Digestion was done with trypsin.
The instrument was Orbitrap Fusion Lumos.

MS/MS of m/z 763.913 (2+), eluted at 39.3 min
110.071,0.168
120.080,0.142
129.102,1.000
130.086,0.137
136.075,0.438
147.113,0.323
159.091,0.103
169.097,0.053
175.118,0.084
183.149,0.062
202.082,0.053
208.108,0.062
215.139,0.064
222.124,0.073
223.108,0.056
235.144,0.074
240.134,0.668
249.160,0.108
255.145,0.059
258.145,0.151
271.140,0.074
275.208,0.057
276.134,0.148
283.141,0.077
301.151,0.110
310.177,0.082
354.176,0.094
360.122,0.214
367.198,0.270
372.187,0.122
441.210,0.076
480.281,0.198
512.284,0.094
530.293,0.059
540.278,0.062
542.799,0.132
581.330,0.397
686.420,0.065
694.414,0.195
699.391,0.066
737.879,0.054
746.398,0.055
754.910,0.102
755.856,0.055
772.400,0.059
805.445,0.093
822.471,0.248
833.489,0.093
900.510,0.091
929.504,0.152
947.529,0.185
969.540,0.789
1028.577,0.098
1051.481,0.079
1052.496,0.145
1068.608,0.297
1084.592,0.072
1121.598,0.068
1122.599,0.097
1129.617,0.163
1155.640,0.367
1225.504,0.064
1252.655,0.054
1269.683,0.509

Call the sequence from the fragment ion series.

The precursor at m/z 763.913 with charge 2+ has a neutral mass of 1525.811 Da.

y ions, from the C-terminus, starting at water plus a proton (19.018):
y1 147.113: +128.095 = K
y2 310.177: +163.064 = Y
y3 367.198: +57.021 = G
y4 480.281: +113.083 = L/I
y5 581.330: +101.049 = T
y6 694.414: +113.084 = L/I
y7 822.471: +128.057 = Q
y8 969.540: +147.069 = F
y9 1068.608: +99.068 = V
y10 1155.640: +87.032 = S
y11 1269.683: +114.043 = N
Last y ion to MH+: 257.14 = possibly A + W, or E + K, or R + T

Series: b; read from: N-terminus; start: a proton (1.007):
b2 258.145: +257.138 = possibly E + K, or R + T
b3 372.187: +114.042 = N

Combined: (257.138 Da)NSVFQLTLGYK. These steps give only the mass of each gap. Each L may be isoleucine.

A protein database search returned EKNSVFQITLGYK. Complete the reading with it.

The gap of 257.138 is EK, calculated 257.138.
Peptide mass: 1525.814 Da (calculated).

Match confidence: 0.99
Marked peaks:
120.08	immonium F
129.10	y1-H2O+
130.09	y1-NH3+
136.08	immonium Y
147.11	y1+
202.08	int. NS
215.14	int. IT
240.13	b2-H2O+
258.15	b2+
276.13	int. FQ
283.14	int. NSV-H2O
301.15	int. NSV
310.18	y2+
354.18	b3-H2O+
367.20	y3+
372.19	b3+
441.21	b4-H2O+
480.28	y4+
540.28	b5-H2O+
581.33	y5+
694.41	y6+
699.39	y12++
754.91	p-H2O++
805.45	y7-NH3+
822.47	y7+
969.54	y8+
1068.61	y9+
1155.64	y10+
1252.66	y11-NH3+
1269.68	y11+